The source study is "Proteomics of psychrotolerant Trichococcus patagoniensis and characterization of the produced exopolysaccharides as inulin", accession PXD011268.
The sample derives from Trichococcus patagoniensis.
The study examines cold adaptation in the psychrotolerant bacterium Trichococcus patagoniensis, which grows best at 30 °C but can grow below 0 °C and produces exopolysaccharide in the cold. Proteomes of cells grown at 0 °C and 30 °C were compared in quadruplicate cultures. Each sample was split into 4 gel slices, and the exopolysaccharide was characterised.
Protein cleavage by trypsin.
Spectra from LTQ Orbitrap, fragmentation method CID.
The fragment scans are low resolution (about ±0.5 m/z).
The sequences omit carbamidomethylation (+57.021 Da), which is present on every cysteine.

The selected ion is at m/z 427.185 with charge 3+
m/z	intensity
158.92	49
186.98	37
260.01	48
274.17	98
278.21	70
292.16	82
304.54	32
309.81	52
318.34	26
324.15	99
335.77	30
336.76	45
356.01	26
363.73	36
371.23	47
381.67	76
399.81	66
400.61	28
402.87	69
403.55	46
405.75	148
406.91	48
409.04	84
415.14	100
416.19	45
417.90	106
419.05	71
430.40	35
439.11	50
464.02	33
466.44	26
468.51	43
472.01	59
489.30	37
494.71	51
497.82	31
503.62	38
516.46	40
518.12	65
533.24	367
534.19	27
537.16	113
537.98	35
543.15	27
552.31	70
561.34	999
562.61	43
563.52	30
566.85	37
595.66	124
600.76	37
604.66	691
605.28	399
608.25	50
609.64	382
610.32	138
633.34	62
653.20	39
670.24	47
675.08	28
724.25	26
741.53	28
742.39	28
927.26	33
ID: ASGHFM(ox)DDEVR
Estimated confidence: 0.99
Modifications: oxidation on M6
Formula: C52H78N16O20S
Monoisotopic mass: 1278.5299 Da
Cleavages seen: 7 of 10
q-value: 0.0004
Protein match: Putative dehydrogenase (C8U37_11045, A0A2T5IJY0)
Species: Trichococcus patagoniensis
Measured neutral mass: 1278.533 Da
Residues whose order the peaks leave open: G3-H4, F5-M6, V10-R11
What each peak is:
561.34 → y9²⁺
604.66 → y10²⁺
595.66 → y10-H2O²⁺
324.15 → b6²⁺
274.17 → y2
518.12 → y4
633.34 → y5
439.11 → b8²⁺
158.92 → b2
927.26 → y7